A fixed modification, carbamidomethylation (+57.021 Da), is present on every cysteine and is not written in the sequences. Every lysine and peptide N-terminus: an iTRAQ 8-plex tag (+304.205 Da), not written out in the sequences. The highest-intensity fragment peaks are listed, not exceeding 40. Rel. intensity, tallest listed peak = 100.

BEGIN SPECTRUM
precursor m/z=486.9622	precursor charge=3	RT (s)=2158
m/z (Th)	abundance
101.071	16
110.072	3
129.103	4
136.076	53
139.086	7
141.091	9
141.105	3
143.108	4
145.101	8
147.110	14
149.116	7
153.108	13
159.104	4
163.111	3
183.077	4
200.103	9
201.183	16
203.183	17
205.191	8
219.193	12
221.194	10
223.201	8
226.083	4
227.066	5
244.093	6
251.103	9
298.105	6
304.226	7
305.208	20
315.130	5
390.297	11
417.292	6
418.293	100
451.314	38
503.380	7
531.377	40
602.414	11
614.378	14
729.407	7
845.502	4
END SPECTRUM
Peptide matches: {"LIAQDYK": 0.65, "LLAQDYK": 0.35}
Leucine and isoleucine cannot be told apart here.
Peak annotations (best match):
451.314	y1
614.378	y2
729.407	y3
418.293	b1
531.377	b2
602.414	b3
845.502	b5
390.297	a1
503.380	a2
200.103	internal AQ
244.093	internal QD
315.130	internal AQD
101.071	Q immonium
136.076	Y immonium
305.208	tag ion

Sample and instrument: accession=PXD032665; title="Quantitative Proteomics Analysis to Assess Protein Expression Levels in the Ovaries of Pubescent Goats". Organism(s): Capra hircus. Experimental condition: strain: Anhui white goat; material: ovary; itraq mix: prepubertal and pubertal ovaries. Digestion enzyme: trypsin. The measurements were made on Q Exactive HF.